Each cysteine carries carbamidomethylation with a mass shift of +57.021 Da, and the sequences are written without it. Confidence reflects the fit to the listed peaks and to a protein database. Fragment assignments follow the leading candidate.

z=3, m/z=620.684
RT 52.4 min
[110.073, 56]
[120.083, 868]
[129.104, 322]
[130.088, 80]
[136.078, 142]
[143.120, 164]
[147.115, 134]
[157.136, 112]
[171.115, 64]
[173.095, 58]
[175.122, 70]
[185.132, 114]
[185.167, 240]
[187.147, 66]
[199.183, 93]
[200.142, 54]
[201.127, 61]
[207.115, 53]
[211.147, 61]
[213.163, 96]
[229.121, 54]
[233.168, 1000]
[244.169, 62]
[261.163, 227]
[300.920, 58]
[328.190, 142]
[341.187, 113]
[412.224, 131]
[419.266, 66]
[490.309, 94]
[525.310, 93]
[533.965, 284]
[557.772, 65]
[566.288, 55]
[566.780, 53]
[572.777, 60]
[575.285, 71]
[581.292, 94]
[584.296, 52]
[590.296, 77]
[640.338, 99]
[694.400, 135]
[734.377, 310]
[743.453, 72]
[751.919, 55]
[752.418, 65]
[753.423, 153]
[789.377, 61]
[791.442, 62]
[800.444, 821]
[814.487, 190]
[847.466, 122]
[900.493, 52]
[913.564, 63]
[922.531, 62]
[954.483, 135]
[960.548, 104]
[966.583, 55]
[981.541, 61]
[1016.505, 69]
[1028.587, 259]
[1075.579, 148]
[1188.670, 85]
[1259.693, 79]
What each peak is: y1 +K (147.115) | y4 +GSK (419.266) | y5 +A (490.309) | y7 +DE (734.377) | y8 +L (847.466) | y9 +L (960.548) | y10 +D (1075.579) | y11 +I (1188.670) | y12 +A (1259.693) | y13++ +K (694.400) | y14++ +D (751.919) | y15++ +P (800.444) | y15+++ (533.965) | b2 +FL (261.163) | b8 (900.493) | y1-H2O (129.104) | y1-NH3 (130.088) | y15-H2O++ (791.442) | a2 (233.168) | internal-AI-CO (157.136) | internal-AI (185.132) | internal-KA (200.142) | internal-ID-CO (201.127) | internal-LP (211.147) | internal-ID (229.121) | internal-PDK (341.187) | internal-PDKA (412.224) | internal-PDKAI (525.310) | internal-PDKAID (640.338) | immonium F (120.083) | y14++ isotope (752.418)
First choice: FLPDKAIDLLDEAGSKK
Probability correct: 99%
Modified residues: none; Monoisotopic mass: 1859.0040 Da; Matched intensity: 66%; Backbone bonds with an ion: 12 of 16; From protein: ATP-dependent Clp protease ATP-binding subunit (RAK27_07460, A0AAW9K242); Protein positions: 326-342

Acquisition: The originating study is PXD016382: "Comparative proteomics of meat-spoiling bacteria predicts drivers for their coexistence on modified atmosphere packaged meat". Conditions of this sample: material: bacterial cells; medium: meat simulation medium; time: exponential growth phase. Proteins were proteolysed with trypsin. Recorded with HCD fragmentation (instrument: Q Exactive HF-X).